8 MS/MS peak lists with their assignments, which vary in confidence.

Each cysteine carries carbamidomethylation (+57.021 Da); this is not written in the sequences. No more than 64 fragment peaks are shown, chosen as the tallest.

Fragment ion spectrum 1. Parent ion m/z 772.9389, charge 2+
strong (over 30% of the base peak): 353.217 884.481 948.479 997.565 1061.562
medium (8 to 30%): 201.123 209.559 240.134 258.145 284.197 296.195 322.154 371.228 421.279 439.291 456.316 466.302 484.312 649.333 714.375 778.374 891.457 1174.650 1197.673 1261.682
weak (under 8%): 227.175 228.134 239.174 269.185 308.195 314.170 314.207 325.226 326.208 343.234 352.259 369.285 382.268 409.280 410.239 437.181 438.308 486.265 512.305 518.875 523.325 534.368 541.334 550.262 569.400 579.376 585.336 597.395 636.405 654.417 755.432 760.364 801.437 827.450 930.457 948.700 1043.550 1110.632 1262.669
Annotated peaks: {"322.154": "y2 +RM(ox)", "437.181": "y3 +D", "550.262": "y4 +L", "649.333": "y5 +V", "778.374": "y6 +E", "891.457": "y7 +I", "948.479": "y8 +G", "1061.562": "y9 +L", "1174.650": "y10 +L", "1261.682": "y11 +S", "284.197": "b3 +LGL", "371.228": "b4 +S", "484.312": "b5 +L", "597.395": "b6 +L", "654.417": "b7 +G", "486.265": "y4-CH4SO", "585.336": "y5-CH4SO", "714.375": "y6-CH4SO", "760.364": "y6-H2O", "884.481": "y8-CH4SO", "997.565": "y9-CH4SO", "1043.550": "y9-H2O", "1197.673": "y11-CH4SO", "353.217": "b4-H2O", "466.302": "b5-H2O", "636.405": "b7-H2O", "343.234": "a4", "456.316": "a5", "569.400": "a6", "201.123": "LS internal", "227.175": "LL internal", "240.134": "GLS-H2O internal", "258.145": "GLS internal", "296.195": "LSL-H2O internal", "314.207": "LSL internal"}
Candidate: LGLSLLGIEVLDRM(ox)
Conf.: 0.99
Elemental formula: C68H121N17O21S
Mass error: -0.7 ppm
Source protein: Arginine--tRNA ligase (argS, B1XPX8)
Residues whose order the peaks leave open: L1-L3, R13-M14

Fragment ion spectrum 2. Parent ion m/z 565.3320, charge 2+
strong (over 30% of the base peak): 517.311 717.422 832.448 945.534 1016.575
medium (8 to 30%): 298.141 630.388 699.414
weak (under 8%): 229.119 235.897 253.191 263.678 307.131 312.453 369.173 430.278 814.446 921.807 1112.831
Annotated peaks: {"430.278": "y4", "517.311": "y5 +S", "630.388": "y6 +L", "717.422": "y7 +S", "832.448": "y8 +D", "945.534": "y9 +I", "1016.575": "y10 +A", "699.414": "y7-H2O", "814.446": "y8-H2O", "229.119": "ID internal"}
Candidate: IAIDSLSALAR
Conf.: 0.99
Elemental formula: C49H88N14O16
Mass error: -0.7 ppm
Source protein: Circadian clock oscillator protein KaiC (kaiC, Q6L8L5)
Residues whose order the peaks leave open: A8-R11

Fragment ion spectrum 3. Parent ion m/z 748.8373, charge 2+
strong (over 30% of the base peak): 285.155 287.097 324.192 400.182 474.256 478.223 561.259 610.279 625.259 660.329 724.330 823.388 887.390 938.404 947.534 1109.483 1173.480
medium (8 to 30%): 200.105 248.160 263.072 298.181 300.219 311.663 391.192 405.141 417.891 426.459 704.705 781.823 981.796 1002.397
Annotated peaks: {"391.192": "y3 +SER", "478.223": "y4 +S", "625.259": "y5 +M(ox)", "724.330": "y6 +V", "887.390": "y7 +Y", "1173.480": "y10 +GND", "324.192": "b3 +(pyro)-QVL", "610.279": "b6 +GND", "561.259": "y5-CH4SO", "660.329": "y6-CH4SO", "823.388": "y7-CH4SO", "1109.483": "y10-CH4SO", "285.155": "LGN internal", "287.097": "GND internal", "400.182": "LGND internal"}
Candidate: (pyro)-QVLGNDYVM(ox)SSER
Conf.: 0.99
Elemental formula: C62H97N17O24S
Mass error: -0.8 ppm
Source protein: Phycobilisome 32.3 kDa linker polypeptide, phycocyanin-associated, rod (cpcC, Q05237)
Residues whose order the peaks leave open: Q1-L3, G4-D6, S11-R13

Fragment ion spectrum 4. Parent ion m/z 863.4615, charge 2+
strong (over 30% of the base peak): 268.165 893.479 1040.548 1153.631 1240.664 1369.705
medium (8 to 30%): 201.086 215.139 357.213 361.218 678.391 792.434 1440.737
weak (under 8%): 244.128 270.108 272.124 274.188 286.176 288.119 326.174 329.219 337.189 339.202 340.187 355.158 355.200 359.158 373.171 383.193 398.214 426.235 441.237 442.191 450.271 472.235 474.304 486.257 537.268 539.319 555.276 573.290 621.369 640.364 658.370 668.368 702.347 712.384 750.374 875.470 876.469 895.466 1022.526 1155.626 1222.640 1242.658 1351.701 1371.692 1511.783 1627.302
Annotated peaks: {"274.188": "y2 +VR", "361.218": "y3 +S", "474.304": "y4 +I", "621.369": "y5 +F", "678.391": "y6 +G", "792.434": "y7 +N", "893.479": "y8 +T", "1040.548": "y9 +F", "1153.631": "y10 +L", "1240.664": "y11 +S", "1369.705": "y12 +E", "1440.737": "y13 +A", "1511.783": "y14 +A", "215.139": "b2 +LT", "286.176": "b3 +A", "357.213": "b4 +A", "486.257": "b5 +E", "573.290": "b6 +S", "875.470": "y8-H2O", "1022.526": "y9-H2O", "1222.640": "y11-H2O", "1351.701": "y12-H2O", "268.165": "b3-H2O", "339.202": "b4-H2O", "555.276": "b6-H2O", "668.368": "b7-H2O", "329.219": "a4", "201.086": "AE internal", "244.128": "TAA internal", "270.108": "AES-H2O internal", "272.124": "AAE internal", "288.119": "AES internal", "359.158": "AAES internal", "373.171": "TAAE internal"}
Candidate: LTAAESLFTNGFISVR
Conf.: 0.99
Elemental formula: C78H124N20O24
Mass error: -0.7 ppm
Source protein: Phycobilisome 32.3 kDa linker polypeptide, phycocyanin-associated, rod (cpcC, Q05237)
Residues whose order the peaks leave open: L1-T2, V15-R16

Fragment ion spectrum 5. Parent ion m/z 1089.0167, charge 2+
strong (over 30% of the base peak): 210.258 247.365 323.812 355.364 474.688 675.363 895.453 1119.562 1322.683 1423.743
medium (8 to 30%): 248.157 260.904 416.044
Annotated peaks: {"675.363": "y6", "895.453": "y8 +GY", "1322.683": "y12", "1423.743": "y13 +T", "1119.562": "y10-NH3"}
Candidate: TSETDGYTSVQIGYGDVKEK
Conf.: 0.60

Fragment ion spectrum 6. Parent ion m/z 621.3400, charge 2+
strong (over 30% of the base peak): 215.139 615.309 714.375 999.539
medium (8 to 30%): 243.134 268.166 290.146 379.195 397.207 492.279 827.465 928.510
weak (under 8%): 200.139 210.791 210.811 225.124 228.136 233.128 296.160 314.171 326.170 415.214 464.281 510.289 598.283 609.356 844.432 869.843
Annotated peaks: {"290.146": "y2 +DR", "615.309": "y5 +PVE", "714.375": "y6 +V", "827.465": "y7 +L", "928.510": "y8 +T", "999.539": "y9 +A", "243.134": "b2 +EL", "314.171": "b3 +A", "415.214": "b4 +T", "598.283": "y5-NH3", "225.124": "b2-H2O", "296.160": "b3-H2O", "397.207": "b4-H2O", "510.289": "b5-H2O", "609.356": "b6-H2O", "215.139": "a2", "326.170": "PVE internal"}
Candidate: ELATLVPVEDR
Conf.: 0.99
Elemental formula: C54H92N14O19
Mass error: -0.7 ppm
Source protein: Trigger factor (tig, B1XL18)
Residues whose order the peaks leave open: E1-L2, P7-E9, D10-R11

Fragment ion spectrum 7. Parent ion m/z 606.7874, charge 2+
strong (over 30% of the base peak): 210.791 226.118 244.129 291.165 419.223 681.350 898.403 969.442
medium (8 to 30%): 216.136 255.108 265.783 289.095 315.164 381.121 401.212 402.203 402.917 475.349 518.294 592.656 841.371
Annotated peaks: {"291.165": "y3 +SGK", "419.223": "y4 +Q", "518.294": "y5 +V", "681.350": "y6 +Y", "841.371": "y7 +C", "898.403": "y8 +G", "969.442": "y9 +A", "244.129": "b3 +GSV", "315.164": "b4 +A", "401.212": "y4-H2O", "402.203": "y4-NH3", "226.118": "b3-H2O", "216.136": "a3", "289.095": "AGC internal", "381.121": "GCY internal"}
Candidate: GSVAGCYVQSGK
Conf.: 0.99
Elemental formula: C50H81N15O18S
Mass error: -0.2 ppm
Residues whose order the peaks leave open: G1-V3, S10-K12

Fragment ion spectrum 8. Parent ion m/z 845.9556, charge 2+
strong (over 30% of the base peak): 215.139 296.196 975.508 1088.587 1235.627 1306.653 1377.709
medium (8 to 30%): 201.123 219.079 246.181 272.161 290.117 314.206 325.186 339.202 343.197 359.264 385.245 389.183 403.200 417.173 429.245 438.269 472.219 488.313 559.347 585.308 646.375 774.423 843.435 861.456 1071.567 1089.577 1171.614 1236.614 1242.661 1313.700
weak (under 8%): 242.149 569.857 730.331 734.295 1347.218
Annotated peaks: {"246.181": "y2 +VK", "359.264": "y3 +I", "488.313": "y4 +E", "559.347": "y5 +A", "646.375": "y6 +S", "774.423": "y7 +Q", "861.456": "y8 +S", "975.508": "y9 +N", "1088.587": "y10 +I", "1235.627": "y11 +M(ox)", "1306.653": "y12 +A", "1377.709": "y13 +A", "215.139": "b2 +IT", "314.206": "b3 +V", "385.245": "b4 +A", "1071.567": "y10-NH3", "1242.661": "y12-CH4SO", "1313.700": "y13-CH4SO", "296.196": "b3-H2O", "438.269": "b5-H2O", "585.308": "b6-H2O", "201.123": "TV internal", "219.079": "AM(ox) internal", "242.149": "VAA internal", "272.161": "TVA internal", "290.117": "AAM(ox) internal", "343.197": "TVAA internal", "389.183": "VAAM(ox) internal", "403.200": "AAM(ox)I internal", "417.173": "NSQS internal"}
Candidate: ITVAAM(ox)INSQSAEIVK
Conf.: 0.99
Elemental formula: C72H127N19O25S
Mass error: -0.3 ppm
Source protein: Allophycocyanin subunit beta-18 (apcF, O68967)
Residues whose order the peaks leave open: I1-T2, V15-K16

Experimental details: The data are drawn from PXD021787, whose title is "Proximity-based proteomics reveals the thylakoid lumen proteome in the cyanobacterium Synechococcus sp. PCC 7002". Species in the dataset: Synechococcus sp. and Picosynechococcus sp. PCC 7002. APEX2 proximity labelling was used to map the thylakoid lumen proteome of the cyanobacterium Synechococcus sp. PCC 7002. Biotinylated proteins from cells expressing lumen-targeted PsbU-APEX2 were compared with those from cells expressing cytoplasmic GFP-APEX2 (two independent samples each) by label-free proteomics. Cleavage enzyme: trypsin. Recorded on Q Exactive HF-X. Charge deconvolution was applied to those fragments whose charge was readable.